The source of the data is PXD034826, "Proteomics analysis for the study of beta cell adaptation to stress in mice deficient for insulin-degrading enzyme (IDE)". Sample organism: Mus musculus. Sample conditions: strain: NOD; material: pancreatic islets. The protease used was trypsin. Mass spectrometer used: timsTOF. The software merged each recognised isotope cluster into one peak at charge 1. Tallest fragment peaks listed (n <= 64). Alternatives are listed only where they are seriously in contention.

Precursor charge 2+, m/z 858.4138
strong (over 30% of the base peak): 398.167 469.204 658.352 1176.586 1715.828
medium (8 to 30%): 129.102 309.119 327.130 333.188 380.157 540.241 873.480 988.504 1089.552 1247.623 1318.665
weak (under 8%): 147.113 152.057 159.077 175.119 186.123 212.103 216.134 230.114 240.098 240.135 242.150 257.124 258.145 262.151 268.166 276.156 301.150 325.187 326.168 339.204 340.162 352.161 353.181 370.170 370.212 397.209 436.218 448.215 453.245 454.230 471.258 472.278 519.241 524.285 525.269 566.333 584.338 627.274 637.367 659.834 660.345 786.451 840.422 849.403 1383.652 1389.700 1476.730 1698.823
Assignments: 159.08: internal SA, 175.12: y1, 212.10: a2, 216.13: internal SK, 230.11: internal SAA, 240.10: b2, 262.15: y2, 301.15: internal SAAA, 309.12: b3-H2O, 327.13: b3, 333.19: y3, 370.17: a4, 380.16: b4-H2O, 397.21: internal PIDA, 398.17: b4, 448.22: y4, 469.20: b5, 540.24: b6, 627.27: b7, 658.35: y6, 659.83: y13(2+), 786.45: y7, 849.40: p-H2O(2+), 873.48: y8, 988.50: y9, 1089.55: y10, 1176.59: y11, 1247.62: y12, 1318.67: y13, 1389.70: y14, 1476.73: y15, 1715.83: p
Interpretation: [Gln->pyro-Glu]-QQSAAASTDSKPIDASR
Assignment confidence: 99%
Close rivals: -
PTMs: cyclisation to pyroglutamate on the N-terminus
Formula: C69H114N22O29
Calculated monoisotopic mass: 1714.8122 Da
Bonds covered: 14 of 16
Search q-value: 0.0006
Protein: Aminoacyl tRNA synthase complex-interacting multifunctional protein 1 (Aimp1, P31230)
Residues: 136-152
Taxon: Mus musculus
Measured neutral mass: 1714.813 Da
Stretches of unproven order: Q1-Q2, P12-I13